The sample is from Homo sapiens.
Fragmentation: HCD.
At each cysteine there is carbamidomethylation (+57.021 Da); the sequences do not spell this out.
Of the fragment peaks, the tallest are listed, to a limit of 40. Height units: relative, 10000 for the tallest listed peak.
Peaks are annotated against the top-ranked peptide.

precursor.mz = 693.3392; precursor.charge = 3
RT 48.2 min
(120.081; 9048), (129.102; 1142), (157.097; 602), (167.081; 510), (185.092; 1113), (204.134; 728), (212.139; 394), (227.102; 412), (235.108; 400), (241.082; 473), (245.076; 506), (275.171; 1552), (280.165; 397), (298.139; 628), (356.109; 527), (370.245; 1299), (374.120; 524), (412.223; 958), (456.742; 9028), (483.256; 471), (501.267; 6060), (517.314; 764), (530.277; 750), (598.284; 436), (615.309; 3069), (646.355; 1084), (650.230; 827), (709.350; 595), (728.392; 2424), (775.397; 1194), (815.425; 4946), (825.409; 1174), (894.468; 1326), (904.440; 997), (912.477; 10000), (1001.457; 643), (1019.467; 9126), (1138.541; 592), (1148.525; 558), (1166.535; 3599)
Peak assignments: imm(F) (120.081) | y1-H2O (129.102) | int(PS-CO) (157.097) | int(PS-H2O) (167.081) | int(PS) (185.092) | y2 (204.134) | int(PE) (227.102) | int(ED) (245.076) | y3 (275.171) | int(PEA) (298.139) | int(EED-H2O) (356.109) | b3 (370.245) | int(EED) (374.120) | y9++ (456.742) | y5-H2O (483.256) | y5 (501.267) | b4 (517.314) | y10++ (530.277) | y6-NH3 (598.284) | y6 (615.309) | b5 (646.355) | y7 (728.392) | b6 (775.397) | y8 (815.425) | y9-H2O (894.468) | b7 (904.440) | y9 (912.477) | b8-H2O (1001.457) | b8 (1019.467) | a9 (1138.541) | b9-H2O (1148.525) | b9 (1166.535)
First choice: KLQFEEEDFPSLNPEAGK
Conf.: firm, 99%
Modified residues: none | Calculated mass: 2077.0004 Da | Explained intensity: 94% | Bonds covered: 13 of 17 | From protein: Vasculin-like protein 1 (GPBP1L1, Q9HC44) | Organism: Homo sapiens